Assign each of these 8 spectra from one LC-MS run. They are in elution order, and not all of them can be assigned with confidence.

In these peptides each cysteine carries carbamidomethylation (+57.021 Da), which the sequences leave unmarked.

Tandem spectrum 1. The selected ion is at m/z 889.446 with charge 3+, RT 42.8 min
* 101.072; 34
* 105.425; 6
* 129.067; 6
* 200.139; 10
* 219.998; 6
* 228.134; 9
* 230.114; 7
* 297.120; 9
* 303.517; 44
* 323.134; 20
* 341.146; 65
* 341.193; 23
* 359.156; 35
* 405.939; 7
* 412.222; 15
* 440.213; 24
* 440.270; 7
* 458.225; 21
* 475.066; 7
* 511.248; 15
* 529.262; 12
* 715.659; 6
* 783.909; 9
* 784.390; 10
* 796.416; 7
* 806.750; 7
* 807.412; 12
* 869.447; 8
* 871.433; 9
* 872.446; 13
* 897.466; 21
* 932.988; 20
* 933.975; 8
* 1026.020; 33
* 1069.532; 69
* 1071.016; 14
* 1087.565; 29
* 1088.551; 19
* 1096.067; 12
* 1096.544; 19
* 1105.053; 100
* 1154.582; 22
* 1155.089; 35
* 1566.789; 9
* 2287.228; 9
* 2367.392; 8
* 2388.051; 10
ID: ETQVASGEAGGITQHIGAYQVEVHGK
P(correct): 0.90
Marked peaks: 101.072: imm. Q | 129.067: internal-AG | 200.139: internal-QV-CO | 228.134: internal-QV | 230.114: internal-TQ | 341.146: b3-H2O | 341.193: y3 | 359.156: b3 | 440.213: b4-H2O | 458.225: b4 | 511.248: b5-H2O | 529.262: b5 | 783.909: y14^2+ | 897.466: y17^2+ | 932.988: y18^2+ | 1026.020: y20^2+ | 1069.532: y21^2+ | 1087.565: y10 | 1096.544: y22-NH3^2+ | 1105.053: y22^2+ | 1154.582: y23^2+ | 1155.089: y23^2+ isotope | 1566.789: y14

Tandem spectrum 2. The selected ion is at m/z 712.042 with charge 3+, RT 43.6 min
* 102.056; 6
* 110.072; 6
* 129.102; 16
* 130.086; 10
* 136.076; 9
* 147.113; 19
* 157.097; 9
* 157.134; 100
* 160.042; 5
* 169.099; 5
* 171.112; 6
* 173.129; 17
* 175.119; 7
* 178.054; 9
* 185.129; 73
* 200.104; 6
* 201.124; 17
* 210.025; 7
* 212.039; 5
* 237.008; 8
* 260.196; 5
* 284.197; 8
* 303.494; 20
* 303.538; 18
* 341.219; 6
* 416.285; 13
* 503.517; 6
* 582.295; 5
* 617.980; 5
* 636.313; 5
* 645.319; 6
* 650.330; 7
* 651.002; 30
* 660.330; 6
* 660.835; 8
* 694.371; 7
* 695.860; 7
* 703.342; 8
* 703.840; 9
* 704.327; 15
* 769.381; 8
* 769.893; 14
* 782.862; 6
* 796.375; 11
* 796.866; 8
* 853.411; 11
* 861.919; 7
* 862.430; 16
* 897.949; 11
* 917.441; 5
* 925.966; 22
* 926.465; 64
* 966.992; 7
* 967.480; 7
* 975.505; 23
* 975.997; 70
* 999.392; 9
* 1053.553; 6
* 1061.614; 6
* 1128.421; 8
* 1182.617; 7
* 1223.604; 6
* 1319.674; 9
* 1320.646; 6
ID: AIVGANAFAHESGIHQDGVLK
P(correct): 0.99
Marked peaks: 102.056: imm. E | 110.072: imm. H | 129.102: y1-H2O | 130.086: y1-NH3 | 147.113: y1 | 157.097: internal-VG | 157.134: a2 | 171.112: internal-GI | 185.129: b2 | 260.196: y2 | 284.197: b3 | 341.219: b4 | 416.285: y4 | 660.330: y12^2+ | 660.835: b14-H2O^2+ | 695.860: y13^2+ | 769.381: y14^2+ | 853.411: y16-NH3^2+ | 861.919: y16^2+ | 917.441: y18-NH3^2+ | 925.966: y18^2+ | 966.992: y19-NH3^2+ | 975.505: y19^2+ | 1053.553: y10 | 1182.617: y11 | 1319.674: y12 | 1320.646: b14-H2O

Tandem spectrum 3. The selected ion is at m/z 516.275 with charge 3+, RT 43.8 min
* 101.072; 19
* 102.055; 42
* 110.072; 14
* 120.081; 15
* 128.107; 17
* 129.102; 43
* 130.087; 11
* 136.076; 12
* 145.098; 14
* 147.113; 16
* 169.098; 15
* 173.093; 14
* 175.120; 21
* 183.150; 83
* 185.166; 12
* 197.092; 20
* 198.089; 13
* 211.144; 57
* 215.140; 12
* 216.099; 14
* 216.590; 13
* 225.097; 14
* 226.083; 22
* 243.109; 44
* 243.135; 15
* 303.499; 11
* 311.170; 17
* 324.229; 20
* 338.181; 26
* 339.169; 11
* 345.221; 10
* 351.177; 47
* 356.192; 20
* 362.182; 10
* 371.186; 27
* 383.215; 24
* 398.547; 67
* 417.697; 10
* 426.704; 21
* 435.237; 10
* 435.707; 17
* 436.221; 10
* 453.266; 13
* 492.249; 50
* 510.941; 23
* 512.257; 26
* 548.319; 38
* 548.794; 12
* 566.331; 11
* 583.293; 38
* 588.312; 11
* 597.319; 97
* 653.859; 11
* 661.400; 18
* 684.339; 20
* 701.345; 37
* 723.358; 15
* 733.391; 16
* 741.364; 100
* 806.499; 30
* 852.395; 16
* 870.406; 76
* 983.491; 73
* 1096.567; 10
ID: ATFDKLGIPEAEQK
P(correct): 0.90
Marked peaks: 101.072: imm. Q | 102.055: imm. E | 120.081: imm. F | 129.102: y1-H2O | 130.087: y1-NH3 | 145.098: a2 | 147.113: y1 | 173.093: b2 | 351.177: y6^2+ | 701.345: y6 | 733.391: b7

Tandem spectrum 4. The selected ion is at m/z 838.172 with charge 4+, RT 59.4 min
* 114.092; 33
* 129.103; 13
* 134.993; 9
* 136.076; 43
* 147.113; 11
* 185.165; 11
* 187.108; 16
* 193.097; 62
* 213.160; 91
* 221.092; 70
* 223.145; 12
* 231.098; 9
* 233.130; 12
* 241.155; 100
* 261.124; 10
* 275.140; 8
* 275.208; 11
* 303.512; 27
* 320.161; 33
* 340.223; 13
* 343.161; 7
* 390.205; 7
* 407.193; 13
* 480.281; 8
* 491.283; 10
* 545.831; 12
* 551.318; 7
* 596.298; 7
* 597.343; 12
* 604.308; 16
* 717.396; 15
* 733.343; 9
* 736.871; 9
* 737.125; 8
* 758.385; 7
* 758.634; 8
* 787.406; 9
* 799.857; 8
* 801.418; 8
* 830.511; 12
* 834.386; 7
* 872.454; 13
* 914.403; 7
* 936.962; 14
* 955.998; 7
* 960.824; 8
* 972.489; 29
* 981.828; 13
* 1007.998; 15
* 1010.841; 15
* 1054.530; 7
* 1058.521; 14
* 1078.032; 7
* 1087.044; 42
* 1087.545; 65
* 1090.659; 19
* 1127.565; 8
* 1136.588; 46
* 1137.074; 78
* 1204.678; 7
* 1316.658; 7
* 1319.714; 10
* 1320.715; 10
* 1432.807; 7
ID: GYVSPYM(ox)ITDTDKMEAVLDNPYILITDKK
P(correct): 0.45
Other possibilities: GYVSPYMITDTDKM(ox)EAVLDNPYILITDKK [0.45]
Marked peaks, taking the likeliest candidate: 129.103: y1-H2O | 136.076: imm. Y | 147.113: y1 | 187.108: y3-NH3^2+ | 193.097: a2 | 221.092: b2 | 275.208: y2 | 320.161: b3 | 343.161: internal-LDN | 407.193: b4 | 491.283: y4 | 545.831: y9^2+ | 758.385: y26^4+ | 758.634: y26^4+ isotope | 981.828: y25^3+ | 1010.841: y26^3+ | 1090.659: y9 | 1319.714: y11 | 1320.715: y11 isotope | 1432.807: y12

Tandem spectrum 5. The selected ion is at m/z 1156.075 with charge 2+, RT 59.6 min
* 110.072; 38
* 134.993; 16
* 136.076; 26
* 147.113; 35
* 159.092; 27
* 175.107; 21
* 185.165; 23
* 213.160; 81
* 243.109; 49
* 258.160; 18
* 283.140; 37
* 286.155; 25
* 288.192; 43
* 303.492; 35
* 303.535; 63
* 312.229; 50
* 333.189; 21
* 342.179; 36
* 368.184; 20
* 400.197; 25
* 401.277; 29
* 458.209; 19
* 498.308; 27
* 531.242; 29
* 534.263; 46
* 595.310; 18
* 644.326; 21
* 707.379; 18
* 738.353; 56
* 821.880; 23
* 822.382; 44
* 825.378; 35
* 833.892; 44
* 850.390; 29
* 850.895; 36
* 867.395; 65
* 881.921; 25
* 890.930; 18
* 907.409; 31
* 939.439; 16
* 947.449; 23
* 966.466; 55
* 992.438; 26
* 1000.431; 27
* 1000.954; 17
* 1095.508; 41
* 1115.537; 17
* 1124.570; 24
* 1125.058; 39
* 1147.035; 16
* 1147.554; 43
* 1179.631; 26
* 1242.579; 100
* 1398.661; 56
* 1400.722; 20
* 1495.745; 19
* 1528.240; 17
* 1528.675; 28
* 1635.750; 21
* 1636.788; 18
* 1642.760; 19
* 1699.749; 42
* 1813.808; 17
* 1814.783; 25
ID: LVVWNGPM(ox)GVFEVEGFSNGTR
P(correct): 0.90
Marked peaks: 159.092: imm. W | 185.165: a2 | 213.160: b2 | 258.160: internal-VW-CO | 286.155: internal-VW | 312.229: b3 | 333.189: y3 | 400.197: internal-VWN | 498.308: b4 | 534.263: y5 | 738.353: y7 | 821.880: y15^2+ | 822.382: y15^2+ isotope | 850.390: y16^2+ | 850.895: y16^2+ isotope | 867.395: y8 | 907.409: y17^2+ | 966.466: y9 | 1095.508: y10 | 1147.554: precursor-NH3^2+ | 1242.579: y11 | 1398.661: y13 | 1528.675: y14-NH3 | 1642.760: y15 | 1813.808: y17

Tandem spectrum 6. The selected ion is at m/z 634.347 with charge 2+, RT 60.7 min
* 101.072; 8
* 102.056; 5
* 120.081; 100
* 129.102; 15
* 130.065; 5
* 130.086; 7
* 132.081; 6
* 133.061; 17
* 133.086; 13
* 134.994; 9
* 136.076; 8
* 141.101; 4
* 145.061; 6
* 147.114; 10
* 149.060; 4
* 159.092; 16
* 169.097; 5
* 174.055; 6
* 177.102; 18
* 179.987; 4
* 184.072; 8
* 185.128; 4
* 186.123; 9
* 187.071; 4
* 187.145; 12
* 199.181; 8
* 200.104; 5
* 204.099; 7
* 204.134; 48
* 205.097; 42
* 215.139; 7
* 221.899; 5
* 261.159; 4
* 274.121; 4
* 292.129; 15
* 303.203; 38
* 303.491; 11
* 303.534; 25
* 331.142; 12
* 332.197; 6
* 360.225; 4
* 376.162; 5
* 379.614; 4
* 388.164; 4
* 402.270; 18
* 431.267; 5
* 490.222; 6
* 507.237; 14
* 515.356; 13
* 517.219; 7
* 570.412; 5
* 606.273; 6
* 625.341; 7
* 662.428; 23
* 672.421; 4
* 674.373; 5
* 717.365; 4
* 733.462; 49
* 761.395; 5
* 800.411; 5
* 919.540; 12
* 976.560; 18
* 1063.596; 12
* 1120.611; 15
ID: FGSGWAFLVVGK
P(correct): 0.99
Marked peaks: 120.081: imm. F | 129.102: y1-H2O | 130.086: y1-NH3 | 145.061: internal-GS | 147.114: y1 | 159.092: imm. W | 177.102: a2 | 186.123: y2-H2O | 204.134: y2 | 205.097: b2 | 261.159: internal-FL | 274.121: b3-H2O | 292.129: b3 | 303.203: y3 | 331.142: b4-H2O | 332.197: internal-AFL | 360.225: internal-FLV | 388.164: internal-GSGW | 402.270: y4 | 431.267: internal-AFLV | 515.356: y5 | 517.219: b5-H2O | 606.273: b6 | 625.341: precursor-H2O^2+ | 662.428: y6 | 733.462: y7 | 919.540: y8 | 976.560: y9 | 1063.596: y10 | 1120.611: y11

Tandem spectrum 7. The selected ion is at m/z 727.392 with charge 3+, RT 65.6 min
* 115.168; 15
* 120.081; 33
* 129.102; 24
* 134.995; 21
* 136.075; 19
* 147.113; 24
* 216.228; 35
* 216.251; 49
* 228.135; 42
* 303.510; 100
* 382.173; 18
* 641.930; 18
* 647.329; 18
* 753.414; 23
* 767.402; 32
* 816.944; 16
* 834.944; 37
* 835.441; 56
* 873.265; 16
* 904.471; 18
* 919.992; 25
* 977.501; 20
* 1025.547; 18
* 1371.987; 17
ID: INNGLYVLELFHGPTFAFK
P(correct): 0.90
Marked peaks: 120.081: imm. F | 129.102: y1-H2O | 136.075: imm. Y | 147.113: y1 | 228.135: b2 | 382.173: b4-NH3 | 753.414: y13^2+ | 834.944: b15^2+ | 835.441: b15^2+ isotope | 904.471: y8 | 919.992: y16^2+

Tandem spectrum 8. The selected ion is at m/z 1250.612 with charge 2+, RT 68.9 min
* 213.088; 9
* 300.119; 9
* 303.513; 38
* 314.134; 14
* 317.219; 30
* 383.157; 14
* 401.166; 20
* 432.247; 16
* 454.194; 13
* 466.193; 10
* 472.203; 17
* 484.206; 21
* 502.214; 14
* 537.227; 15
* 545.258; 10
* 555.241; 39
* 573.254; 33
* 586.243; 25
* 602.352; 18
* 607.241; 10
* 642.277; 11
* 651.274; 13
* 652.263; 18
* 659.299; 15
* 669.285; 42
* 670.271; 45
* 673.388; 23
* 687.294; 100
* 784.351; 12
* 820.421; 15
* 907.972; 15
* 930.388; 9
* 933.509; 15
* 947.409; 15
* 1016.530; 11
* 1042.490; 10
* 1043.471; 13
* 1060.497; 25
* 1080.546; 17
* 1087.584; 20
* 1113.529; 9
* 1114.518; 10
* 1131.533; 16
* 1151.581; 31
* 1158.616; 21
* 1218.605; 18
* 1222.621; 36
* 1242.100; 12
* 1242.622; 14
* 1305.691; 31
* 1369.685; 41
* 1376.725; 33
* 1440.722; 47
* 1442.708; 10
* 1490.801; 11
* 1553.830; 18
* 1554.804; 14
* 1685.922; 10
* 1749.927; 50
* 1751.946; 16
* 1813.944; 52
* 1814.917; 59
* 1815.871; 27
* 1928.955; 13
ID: TPDSTANPYLAFAAM(ox)LM(ox)AGLDGIK
P(correct): 0.99
Marked peaks: 213.088: internal-PD | 300.119: internal-PDS | 314.134: b3 | 317.219: y3 | 383.157: b4-H2O | 401.166: b4 | 432.247: y4 | 472.203: internal-PDSTA | 484.206: b5-H2O | 502.214: b5 | 545.258: a6 | 555.241: b6-H2O | 573.254: b6 | 586.243: internal-PDSTAN | 602.352: y6 | 659.299: a7 | 669.285: b7-H2O | 670.271: b7-NH3 | 673.388: y7 | 687.294: b7 | 784.351: b8 | 820.421: y8 | 930.388: b9-NH3 | 933.509: y9 | 947.409: b9 | 1042.490: b10-H2O | 1043.471: b10-NH3 | 1060.497: b10 | 1080.546: y10 | 1087.584: y11-CH4SO | 1113.529: b11-H2O | 1114.518: b11-NH3 | 1131.533: b11 | 1151.581: y11 | 1158.616: y12-CH4SO | 1218.605: precursor-CH4SO^2+ | 1222.621: y12 | 1242.100: precursor-NH3^2+ | 1305.691: y13-CH4SO | 1369.685: y13 | 1376.725: y14-CH4SO | 1440.722: y14 | 1749.927: y17-CH4SO | 1813.944: y17

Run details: The origin of the sample is Cohnella sp. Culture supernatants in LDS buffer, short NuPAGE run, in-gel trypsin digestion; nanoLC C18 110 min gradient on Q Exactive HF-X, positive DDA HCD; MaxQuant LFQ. Enzyme: trypsin. How were the ions fragmented? By HCD.